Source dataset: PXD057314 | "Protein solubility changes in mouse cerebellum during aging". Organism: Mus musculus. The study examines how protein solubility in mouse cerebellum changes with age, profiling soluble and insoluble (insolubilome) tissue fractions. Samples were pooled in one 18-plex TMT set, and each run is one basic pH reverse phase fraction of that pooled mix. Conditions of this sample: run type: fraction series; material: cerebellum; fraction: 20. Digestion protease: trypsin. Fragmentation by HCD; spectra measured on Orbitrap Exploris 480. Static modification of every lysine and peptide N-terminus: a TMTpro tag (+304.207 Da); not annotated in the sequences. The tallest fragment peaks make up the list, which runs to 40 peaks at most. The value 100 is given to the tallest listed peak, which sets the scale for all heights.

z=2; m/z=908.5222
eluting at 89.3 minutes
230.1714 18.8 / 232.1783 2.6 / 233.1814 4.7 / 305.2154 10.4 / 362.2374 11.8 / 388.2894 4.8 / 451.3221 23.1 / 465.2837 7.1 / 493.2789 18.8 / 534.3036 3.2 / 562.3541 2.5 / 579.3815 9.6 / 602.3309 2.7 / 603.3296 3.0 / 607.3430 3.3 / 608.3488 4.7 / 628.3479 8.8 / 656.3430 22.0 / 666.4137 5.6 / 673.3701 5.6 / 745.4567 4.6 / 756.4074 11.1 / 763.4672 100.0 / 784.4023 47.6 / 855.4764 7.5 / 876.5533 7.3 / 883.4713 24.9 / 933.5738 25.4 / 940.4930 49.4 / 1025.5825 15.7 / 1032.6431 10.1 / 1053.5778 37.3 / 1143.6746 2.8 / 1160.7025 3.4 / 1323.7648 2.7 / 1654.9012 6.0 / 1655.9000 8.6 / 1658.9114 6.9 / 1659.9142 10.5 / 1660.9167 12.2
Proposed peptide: GMYQVGLPSQK
How sure: 99%
Lower-ranked matches: nothing close
Modified residues: only the fixed ones
Chemical formula: C69[13C]14H136N16[15N]4O22S
Theoretical neutral mass: 1815.0210 Da
Error: +4.9 ppm
Explained intensity: 83%
Bond coverage: 10 of 10
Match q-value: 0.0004
Protein match: UDP-N-acetylhexosamine pyrophosphorylase-like protein 1 (Uap1l1, Q3TW96)
Position in protein: 126-136
Precursor neutral mass: 1815.030 Da
Stretches of unproven order: none
Fragment assignments:
305.2154	tag ion
362.2374	b1
451.3221	y1
465.2837	a2
493.2789	b2
562.3541	y2-NH3
579.3815	y2
628.3479	a3
656.3430	b3
666.4137	y3
745.4567	y4-H2O
756.4074	a4
763.4672	y4
784.4023	b4
855.4764	a5
876.5533	y5
883.4713	b5
933.5738	y6
940.4930	b6
1025.5825	a7
1032.6431	y7
1053.5778	b7
1143.6746	y8-NH3
1160.7025	y8
1323.7648	y9